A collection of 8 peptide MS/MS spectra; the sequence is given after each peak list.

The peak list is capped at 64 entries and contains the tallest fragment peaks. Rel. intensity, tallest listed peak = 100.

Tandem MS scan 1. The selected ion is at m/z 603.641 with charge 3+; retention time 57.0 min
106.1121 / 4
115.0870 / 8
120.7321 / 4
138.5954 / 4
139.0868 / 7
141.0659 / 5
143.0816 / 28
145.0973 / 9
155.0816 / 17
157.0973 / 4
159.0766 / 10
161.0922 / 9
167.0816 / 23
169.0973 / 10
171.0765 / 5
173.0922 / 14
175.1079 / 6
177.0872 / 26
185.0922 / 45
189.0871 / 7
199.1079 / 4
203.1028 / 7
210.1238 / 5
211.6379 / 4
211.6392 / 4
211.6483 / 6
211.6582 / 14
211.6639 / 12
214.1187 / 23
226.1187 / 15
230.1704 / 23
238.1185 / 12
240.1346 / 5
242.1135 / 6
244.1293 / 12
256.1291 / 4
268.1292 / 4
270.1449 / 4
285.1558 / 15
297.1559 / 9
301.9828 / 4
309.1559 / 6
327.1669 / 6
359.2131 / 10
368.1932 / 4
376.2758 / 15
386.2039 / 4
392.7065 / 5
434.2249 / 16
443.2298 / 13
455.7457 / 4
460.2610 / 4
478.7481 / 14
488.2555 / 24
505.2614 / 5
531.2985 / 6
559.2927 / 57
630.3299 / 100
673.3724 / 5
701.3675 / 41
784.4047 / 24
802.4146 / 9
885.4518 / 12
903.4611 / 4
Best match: (tmt)-EEAAATTAAAAAATTTSA
Confidence: 90%
Lower-ranked matches: none found
Explained intensity: 51%
Cleavages seen: 8 of 17
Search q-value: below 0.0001
Peak annotations: 630.3299 -> b(4), 559.2927 -> b(3), 701.3675 -> b(5), 177.0872 -> y(2), 784.4047 -> b(6)-H2O, 488.2555 -> b(2), 230.1704 -> cleaved tag, 214.1187 -> internal-AAA, 226.1187 -> internal-AAT-H2O, 285.1558 -> internal-AAAA, 244.1293 -> internal-AAT, 885.4518 -> b(7)-H2O, 159.0766 -> y(2)-H2O, 359.2131 -> b(1), 802.4146 -> b(6), 531.2985 -> a(3), 673.3724 -> a(5), 460.2610 -> a(2), 903.4611 -> b(7)

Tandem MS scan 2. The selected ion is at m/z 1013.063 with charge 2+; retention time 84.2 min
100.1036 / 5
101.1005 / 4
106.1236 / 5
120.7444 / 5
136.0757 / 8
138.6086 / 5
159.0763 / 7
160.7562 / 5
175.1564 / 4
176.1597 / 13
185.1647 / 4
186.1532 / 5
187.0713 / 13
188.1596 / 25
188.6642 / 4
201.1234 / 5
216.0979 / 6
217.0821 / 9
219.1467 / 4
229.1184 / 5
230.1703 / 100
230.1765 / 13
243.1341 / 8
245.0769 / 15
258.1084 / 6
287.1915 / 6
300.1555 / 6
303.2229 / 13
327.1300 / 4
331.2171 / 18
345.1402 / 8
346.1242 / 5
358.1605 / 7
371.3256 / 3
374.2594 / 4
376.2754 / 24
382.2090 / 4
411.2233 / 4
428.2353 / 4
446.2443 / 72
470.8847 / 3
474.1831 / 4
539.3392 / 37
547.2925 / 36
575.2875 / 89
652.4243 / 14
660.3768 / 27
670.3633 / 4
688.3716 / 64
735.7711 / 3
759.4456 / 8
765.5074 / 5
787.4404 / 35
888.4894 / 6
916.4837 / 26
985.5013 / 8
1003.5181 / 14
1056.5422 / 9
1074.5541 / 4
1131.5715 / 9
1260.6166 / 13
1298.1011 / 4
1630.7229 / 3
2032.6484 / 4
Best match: (tmt)-TDELVESAGEIIYK(tmt)
Confidence: 99%
Lower-ranked matches: none found
Explained intensity: 83%
Cleavages seen: 13 of 13
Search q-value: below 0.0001
Peak annotations: 230.1703 -> cleaved tag, 575.2875 -> b(3), 446.2443 -> b(2), 688.3716 -> b(4), 539.3392 -> y(2), 547.2925 -> a(3), 787.4404 -> b(5), 660.3768 -> y(10)-H2O²⁺, 916.4837 -> b(6), 376.2754 -> y(1), 331.2171 -> b(1), 245.0769 -> internal-DE, 1003.5181 -> b(7), 652.4243 -> y(3), 1260.6166 -> b(10), 303.2229 -> a(1), 187.0713 -> internal-GE, 1131.5715 -> b(9), 1056.5422 -> b(8)-H2O, 217.0821 -> internal-ES, 345.1402 -> internal-ESAG, 759.4456 -> a(5), 243.1341 -> internal-EL, 136.0757 -> immonium Y, 985.5013 -> b(7)-H2O, 358.1605 -> internal-DEL, 159.0763 -> internal-SA, 258.1084 -> internal-AGE, 888.4894 -> a(6), 216.0979 -> internal-SAG, 300.1555 -> internal-GEI, 765.5074 -> y(4), 201.1234 -> internal-VE-CO, 229.1184 -> internal-VE, 428.2353 -> b(2)-H2O, 670.3633 -> b(4)-H2O, 1074.5541 -> b(8)

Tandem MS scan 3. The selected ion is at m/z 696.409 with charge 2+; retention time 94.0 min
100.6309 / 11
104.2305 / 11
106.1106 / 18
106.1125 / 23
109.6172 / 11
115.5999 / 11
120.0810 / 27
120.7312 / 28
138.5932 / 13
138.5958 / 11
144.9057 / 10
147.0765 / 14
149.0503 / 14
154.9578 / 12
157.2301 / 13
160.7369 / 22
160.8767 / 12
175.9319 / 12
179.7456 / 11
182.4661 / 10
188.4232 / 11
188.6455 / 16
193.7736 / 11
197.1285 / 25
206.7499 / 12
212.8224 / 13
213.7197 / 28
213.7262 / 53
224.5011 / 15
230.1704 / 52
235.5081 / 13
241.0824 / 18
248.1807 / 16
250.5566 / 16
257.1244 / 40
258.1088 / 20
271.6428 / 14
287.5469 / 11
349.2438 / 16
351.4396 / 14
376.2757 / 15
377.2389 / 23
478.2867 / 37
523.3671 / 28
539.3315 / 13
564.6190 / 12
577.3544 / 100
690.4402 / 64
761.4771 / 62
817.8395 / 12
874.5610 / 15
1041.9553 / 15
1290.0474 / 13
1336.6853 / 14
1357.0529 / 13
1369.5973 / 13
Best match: (tmt)-FTVLALTAAQQ
Confidence: 99%
Lower-ranked matches: none found
Explained intensity: 41%
Cleavages seen: 7 of 10
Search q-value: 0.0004
Peak annotations: 577.3544 -> b(3), 690.4402 -> b(4), 761.4771 -> b(5), 230.1704 -> cleaved tag, 257.1244 -> y(2)-H2O, 478.2867 -> b(2), 120.0810 -> immonium F, 377.2389 -> b(1), 258.1088 -> y(2)-NH3, 349.2438 -> a(1), 874.5610 -> b(6), 147.0765 -> y(1)

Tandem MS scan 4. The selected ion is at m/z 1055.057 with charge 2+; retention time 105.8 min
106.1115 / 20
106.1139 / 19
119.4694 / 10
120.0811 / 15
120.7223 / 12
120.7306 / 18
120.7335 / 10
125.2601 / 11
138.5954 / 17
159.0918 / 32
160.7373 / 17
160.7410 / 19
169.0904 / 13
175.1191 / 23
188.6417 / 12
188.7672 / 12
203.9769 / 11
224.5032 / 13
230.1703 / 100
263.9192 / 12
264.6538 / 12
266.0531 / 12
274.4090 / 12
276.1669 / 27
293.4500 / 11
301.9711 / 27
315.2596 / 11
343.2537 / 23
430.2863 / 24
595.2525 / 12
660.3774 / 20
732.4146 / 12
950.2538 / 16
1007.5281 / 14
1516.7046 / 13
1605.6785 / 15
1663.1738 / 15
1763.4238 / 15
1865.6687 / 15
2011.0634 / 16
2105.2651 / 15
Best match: (tmt)-LSTEAFEWLVGEIETR
Confidence: 90%
Lower-ranked matches: none found
Explained intensity: 40%
Cleavages seen: 6 of 15
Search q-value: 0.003
Peak annotations: 230.1703 -> cleaved tag, 159.0918 -> immonium W, 276.1669 -> y(2), 430.2863 -> b(2), 343.2537 -> b(1), 175.1191 -> y(1), 660.3774 -> b(4), 120.0811 -> immonium F, 1007.5281 -> b(7), 315.2596 -> a(1)

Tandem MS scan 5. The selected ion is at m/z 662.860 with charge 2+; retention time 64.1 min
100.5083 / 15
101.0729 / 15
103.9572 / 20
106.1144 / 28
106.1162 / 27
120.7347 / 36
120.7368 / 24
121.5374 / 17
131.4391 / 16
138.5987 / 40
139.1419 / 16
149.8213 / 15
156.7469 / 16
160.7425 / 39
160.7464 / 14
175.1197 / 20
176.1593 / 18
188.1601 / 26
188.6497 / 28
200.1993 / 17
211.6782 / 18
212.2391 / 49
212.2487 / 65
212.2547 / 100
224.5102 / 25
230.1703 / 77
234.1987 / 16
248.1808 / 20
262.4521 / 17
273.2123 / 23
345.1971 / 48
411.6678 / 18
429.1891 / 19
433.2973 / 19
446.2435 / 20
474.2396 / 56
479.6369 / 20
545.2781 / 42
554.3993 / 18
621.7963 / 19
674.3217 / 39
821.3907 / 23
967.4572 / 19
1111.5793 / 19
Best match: (tmt)-DEAEFAGK(tmt)
Confidence: 99%
Lower-ranked matches: none found
Explained intensity: 26%
Cleavages seen: 6 of 7
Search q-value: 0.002
Peak annotations: 230.1703 -> cleaved tag, 474.2396 -> b(2), 345.1971 -> b(1), 545.2781 -> b(3), 674.3217 -> b(4), 821.3907 -> b(5), 446.2435 -> a(2), 433.2973 -> y(2)

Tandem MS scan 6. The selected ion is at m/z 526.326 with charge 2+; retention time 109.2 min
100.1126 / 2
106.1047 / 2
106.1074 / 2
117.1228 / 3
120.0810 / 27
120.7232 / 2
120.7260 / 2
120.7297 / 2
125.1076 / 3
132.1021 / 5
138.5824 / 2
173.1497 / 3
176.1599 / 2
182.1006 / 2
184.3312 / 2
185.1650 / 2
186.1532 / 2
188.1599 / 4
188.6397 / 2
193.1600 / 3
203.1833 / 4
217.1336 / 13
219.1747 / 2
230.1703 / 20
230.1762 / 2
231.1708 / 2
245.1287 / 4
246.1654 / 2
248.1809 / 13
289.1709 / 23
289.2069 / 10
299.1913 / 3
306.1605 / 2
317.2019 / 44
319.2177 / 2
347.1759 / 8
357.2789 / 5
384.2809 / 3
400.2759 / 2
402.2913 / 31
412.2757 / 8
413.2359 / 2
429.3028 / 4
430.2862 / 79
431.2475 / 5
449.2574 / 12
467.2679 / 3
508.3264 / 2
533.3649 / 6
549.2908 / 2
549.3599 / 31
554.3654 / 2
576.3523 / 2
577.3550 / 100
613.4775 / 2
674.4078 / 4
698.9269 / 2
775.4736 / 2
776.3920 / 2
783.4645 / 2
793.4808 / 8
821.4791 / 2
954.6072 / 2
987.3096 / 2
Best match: (tmt)-SIFPFVL
Confidence: 90%
Lower-ranked matches: none found
Explained intensity: 71%
Cleavages seen: 6 of 6
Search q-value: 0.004
Peak annotations: 577.3550 -> b(3), 430.2862 -> b(2), 317.2019 -> b(1), 402.2913 -> a(2), 549.3599 -> a(3), 120.0810 -> immonium F, 230.1703 -> cleaved tag, 217.1336 -> internal-FP-CO, 289.2069 -> a(1), 793.4808 -> a(5), 412.2757 -> b(2)-H2O, 132.1021 -> y(1), 245.1287 -> internal-FP, 674.4078 -> b(4), 821.4791 -> b(5), 231.1708 -> y(2)

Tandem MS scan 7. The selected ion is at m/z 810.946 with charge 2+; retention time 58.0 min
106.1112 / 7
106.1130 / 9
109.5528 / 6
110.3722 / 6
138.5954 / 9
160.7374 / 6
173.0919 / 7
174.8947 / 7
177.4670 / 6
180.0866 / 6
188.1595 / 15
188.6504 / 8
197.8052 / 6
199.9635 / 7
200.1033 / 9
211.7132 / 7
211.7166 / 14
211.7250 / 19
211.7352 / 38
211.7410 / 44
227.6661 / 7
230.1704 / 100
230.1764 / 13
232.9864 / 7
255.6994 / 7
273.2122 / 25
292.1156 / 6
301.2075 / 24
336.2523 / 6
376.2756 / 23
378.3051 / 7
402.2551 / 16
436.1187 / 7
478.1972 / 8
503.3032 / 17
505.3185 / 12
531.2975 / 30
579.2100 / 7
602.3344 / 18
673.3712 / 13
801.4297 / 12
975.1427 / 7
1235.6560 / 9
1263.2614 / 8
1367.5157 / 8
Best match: (tmt)-ATEAAQESVEK(tmt)
Confidence: 99%
Lower-ranked matches: none found
Explained intensity: 45%
Cleavages seen: 8 of 10
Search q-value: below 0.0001
Peak annotations: 230.1704 -> cleaved tag, 531.2975 -> b(3), 273.2122 -> a(1), 301.2075 -> b(1), 376.2756 -> y(1), 602.3344 -> b(4), 503.3032 -> a(3), 402.2551 -> b(2), 673.3712 -> b(5), 505.3185 -> y(2), 801.4297 -> b(6)

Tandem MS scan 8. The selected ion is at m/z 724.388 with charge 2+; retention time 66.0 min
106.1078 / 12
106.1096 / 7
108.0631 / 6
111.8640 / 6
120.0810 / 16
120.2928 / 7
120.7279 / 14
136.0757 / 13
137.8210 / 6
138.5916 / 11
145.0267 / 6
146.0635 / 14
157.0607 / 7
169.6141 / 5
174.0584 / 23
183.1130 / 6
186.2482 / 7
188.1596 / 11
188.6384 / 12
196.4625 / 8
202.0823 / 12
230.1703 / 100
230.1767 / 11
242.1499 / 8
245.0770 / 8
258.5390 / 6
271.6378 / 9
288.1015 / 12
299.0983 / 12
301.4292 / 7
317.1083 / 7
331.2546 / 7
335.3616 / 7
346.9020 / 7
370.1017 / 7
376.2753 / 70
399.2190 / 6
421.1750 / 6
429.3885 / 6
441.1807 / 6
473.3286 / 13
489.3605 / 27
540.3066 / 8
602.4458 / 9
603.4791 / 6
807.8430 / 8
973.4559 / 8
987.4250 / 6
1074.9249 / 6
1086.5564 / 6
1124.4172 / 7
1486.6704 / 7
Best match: (ac)-MNSDEVQLIK(tmt)
Confidence: 99%
Lower-ranked matches: none found
Explained intensity: 44%
Cleavages seen: 5 of 9
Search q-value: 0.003
Peak annotations: 230.1703 -> cleaved tag, 376.2753 -> y(1), 489.3605 -> y(2), 174.0584 -> b(1), 146.0635 -> a(1), 299.0983 -> internal-NSD-H2O, 288.1015 -> b(2), 602.4458 -> y(3), 317.1083 -> internal-NSD

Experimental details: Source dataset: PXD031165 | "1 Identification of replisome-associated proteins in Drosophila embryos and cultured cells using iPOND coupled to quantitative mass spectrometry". The sample was taken from Drosophila melanogaster. Proteins were cut into peptides with trypsin. Fragmentation type: HCD.